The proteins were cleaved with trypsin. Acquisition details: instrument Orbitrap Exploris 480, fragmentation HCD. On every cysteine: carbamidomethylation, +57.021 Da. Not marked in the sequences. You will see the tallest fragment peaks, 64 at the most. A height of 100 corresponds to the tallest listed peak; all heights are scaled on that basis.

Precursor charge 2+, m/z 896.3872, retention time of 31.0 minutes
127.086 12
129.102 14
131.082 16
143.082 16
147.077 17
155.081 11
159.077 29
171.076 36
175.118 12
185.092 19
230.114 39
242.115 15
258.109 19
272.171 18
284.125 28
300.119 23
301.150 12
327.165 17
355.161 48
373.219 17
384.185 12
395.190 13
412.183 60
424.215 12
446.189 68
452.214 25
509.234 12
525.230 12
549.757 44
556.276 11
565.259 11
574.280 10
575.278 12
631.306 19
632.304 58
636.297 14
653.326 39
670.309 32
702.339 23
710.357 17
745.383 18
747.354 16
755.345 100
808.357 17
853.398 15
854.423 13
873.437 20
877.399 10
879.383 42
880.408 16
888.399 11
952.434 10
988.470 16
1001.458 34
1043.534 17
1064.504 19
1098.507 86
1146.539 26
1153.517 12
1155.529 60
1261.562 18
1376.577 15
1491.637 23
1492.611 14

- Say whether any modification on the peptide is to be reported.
  None to report.

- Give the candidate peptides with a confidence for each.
  SAAADDDGTDQIGSDTPR
Certainty: 99%
Other possibilities: none found

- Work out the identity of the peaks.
  131.082 = a2; 159.077 = b2; 175.118 = y1; 230.114 = b3; 258.109 = int AAD; 272.171 = y2; 301.150 = b4; 373.219 = y3; 565.259 = y11-NH3^2; 575.278 = y5; 632.304 = y6; 745.383 = y7; 873.437 = y8; 988.470 = y9; 1146.539 = y11; 1261.562 = y12; 1376.577 = y13

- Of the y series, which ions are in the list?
  y1, y2, y3, y5, y6, y7, y8, y9, y11, y12 and y13.

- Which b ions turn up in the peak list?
  b2, b3 and b4.

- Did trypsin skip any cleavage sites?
  Zero.